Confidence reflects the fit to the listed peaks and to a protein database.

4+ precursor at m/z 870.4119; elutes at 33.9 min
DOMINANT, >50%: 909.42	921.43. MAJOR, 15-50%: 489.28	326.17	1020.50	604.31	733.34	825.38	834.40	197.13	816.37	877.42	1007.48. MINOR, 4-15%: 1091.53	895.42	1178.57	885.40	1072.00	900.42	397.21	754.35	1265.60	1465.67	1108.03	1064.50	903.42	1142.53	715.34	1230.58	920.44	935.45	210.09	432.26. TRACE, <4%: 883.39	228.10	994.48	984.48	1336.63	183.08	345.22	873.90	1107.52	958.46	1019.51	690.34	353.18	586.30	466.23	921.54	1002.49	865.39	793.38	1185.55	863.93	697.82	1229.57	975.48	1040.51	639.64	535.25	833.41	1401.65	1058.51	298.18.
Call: KLM[+15.9949]SYDEPEREAPSPAPVEASSAVSTEN[+0.9840]GSGIR (secure, 99%)
Modified residues: oxidation on M3 and deamidation on N28; Precursor mass error: -0.6 ppm; Share of listed intensity explained: 81%; Cleavages seen: 21 of 32; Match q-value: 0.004; From protein: Uncharacterized protein (CT1940, Q8KB51); Residues: 440-472; Taxon: Chlorobaculum tepidum; Observed mass: 3477.618 Da; Residues whose order the peaks leave open: K1-D6, P8-R10, P13-S14, P17-V18, G31-R33
Fragment annotation: 197.13 (int. PV), 326.17 (int. PVE), 345.22 (y3), 353.18 (int. APSP), 397.21 (int. APVE), 432.26 (y4), 489.28 (y5), 586.30 (y6-H2O), 604.31 (y6), 690.34 (b6-CH4SO), 697.82 (b11++), 715.34 (y7-H2O), 733.34 (y7), 754.35 (b6), 825.38 (b14++), 834.40 (y8), 865.39 (b15-NH3++), 873.90 (b15++), 883.39 (b7), 900.42 (b16-H2O++), 903.42 (y9-H2O), 909.42 (b16++), 921.43 (y9), 1002.49 (y10-H2O), 1007.48 (b18++), 1020.50 (y10), 1072.00 (b19++), 1091.53 (y11), 1107.52 (b20++), 1108.03 (b20++ M+1), 1142.53 (b21-NH3++), 1178.57 (y12), 1185.55 (b22-H2O++), 1265.60 (b10), 1336.63 (y14), 1465.67 (b12)

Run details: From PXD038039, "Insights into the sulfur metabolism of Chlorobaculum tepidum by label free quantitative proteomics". This sample is of Chlorobaculum tepidum TLS origin. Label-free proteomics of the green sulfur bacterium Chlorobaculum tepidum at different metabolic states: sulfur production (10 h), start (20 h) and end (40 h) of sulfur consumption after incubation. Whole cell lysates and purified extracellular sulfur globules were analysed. Conditions of this sample: material: extracellular sulfur globules; time: 40 hours post incubation. Cleavage enzyme: trypsin. Dissociation method: HCD.